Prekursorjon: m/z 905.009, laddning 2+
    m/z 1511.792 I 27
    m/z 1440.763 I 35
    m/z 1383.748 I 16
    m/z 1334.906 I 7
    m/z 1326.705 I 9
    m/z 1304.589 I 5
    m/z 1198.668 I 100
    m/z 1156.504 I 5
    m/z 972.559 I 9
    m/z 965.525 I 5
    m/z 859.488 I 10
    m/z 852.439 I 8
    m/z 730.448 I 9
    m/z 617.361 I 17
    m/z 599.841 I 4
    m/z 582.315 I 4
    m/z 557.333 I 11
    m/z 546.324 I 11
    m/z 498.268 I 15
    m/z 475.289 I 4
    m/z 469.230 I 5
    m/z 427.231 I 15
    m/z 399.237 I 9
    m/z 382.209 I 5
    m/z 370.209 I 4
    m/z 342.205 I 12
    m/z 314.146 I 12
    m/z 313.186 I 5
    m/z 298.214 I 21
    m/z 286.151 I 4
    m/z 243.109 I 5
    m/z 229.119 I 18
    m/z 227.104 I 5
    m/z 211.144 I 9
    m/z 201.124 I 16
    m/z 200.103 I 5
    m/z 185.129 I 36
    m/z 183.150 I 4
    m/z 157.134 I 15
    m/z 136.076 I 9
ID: ALIAGGGAPEIEIAAQLSK [0.99]
PTMs: none
Formula: C80H137N21O26
Theoretical neutral mass: 1808.0044 Da
Bond coverage: 12 of 18
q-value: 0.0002
Taxon: Verticillium dahliae
Order not fixed by the main ion series: A1-L2, G7-A8, P9-E10, Q16-K19
Matched peaks: 475.289 = y4, 546.324 = y5, 617.361 = y6, 730.448 = y7, 859.488 = y8, 972.559 = y9, 1198.668 = y11, 599.841 = y11 2+, 1326.705 = y13, 1383.748 = y14, 1440.763 = y15, 1511.792 = y16, 185.129 = b2, 298.214 = b3, 157.134 = a2, 200.103 = int. AQ, 201.124 = int. LS, 227.104 = int. PE, 243.109 = int. AGGG, 313.186 = int. AQL, 469.230 = int. PEIE, 582.315 = int. PEIEI

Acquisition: The sample under study is from Verticillium dahliae JR2. Sample details: strain: JR2; material: mycelium; medium: potato dextrose medium; time: 72 h growth; extract: GFP-Trap affinity pull-down. The sample was digested using trypsin. Spectra from Q Exactive HF. Processing: isotope clusters collapsed and converted to charge 1; other peaks left as measured.